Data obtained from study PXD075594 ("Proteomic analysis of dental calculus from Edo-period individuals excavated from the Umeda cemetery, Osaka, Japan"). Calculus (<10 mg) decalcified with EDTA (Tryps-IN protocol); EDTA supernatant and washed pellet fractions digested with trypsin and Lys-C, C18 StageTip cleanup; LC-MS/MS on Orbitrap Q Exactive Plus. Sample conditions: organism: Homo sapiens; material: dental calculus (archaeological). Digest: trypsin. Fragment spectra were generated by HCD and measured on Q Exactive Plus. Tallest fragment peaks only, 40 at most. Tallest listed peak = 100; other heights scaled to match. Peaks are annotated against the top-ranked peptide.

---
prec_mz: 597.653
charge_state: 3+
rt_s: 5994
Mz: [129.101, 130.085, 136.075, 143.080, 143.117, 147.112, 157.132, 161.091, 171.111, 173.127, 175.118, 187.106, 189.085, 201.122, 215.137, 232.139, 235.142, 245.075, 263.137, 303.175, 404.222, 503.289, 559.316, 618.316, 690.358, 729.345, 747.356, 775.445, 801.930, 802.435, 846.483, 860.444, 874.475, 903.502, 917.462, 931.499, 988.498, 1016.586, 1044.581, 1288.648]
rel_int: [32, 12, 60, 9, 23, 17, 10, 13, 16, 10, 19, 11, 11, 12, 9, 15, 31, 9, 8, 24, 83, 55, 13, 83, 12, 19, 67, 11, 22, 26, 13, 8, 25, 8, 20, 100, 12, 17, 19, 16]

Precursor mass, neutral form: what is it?
It comes to 1789.937 Da, via (m/z − 1.00728) × 3.

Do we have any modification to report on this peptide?
Negative.

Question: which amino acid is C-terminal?
Arginine, symbol R.

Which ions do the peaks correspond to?
y1 = 175.118, y2 = 232.139, y3 = 303.175, y4 = 404.222, y5 = 503.289, y6 = 618.316, y7 = 747.356, y8 = 860.444, y9 = 917.462, y10 = 988.498, y15++ = 801.930, b2 = 189.085, b5 = 559.316, b6 = 690.358, b8 = 874.475, b9 = 931.499, b10 = 1044.581, b12 = 1288.648, y7-H2O = 729.345, a2 = 161.091, a8 = 846.483, a9 = 903.502, a10 = 1016.586, internal GL-CO = 143.117, internal GL = 171.111, internal VT-CO = 173.127, internal VT = 201.122, internal TL = 215.137, internal ED = 245.075, y15++ M+1 = 802.435

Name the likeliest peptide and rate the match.
STTLRMLAGLEDVTAGR, probability 0.99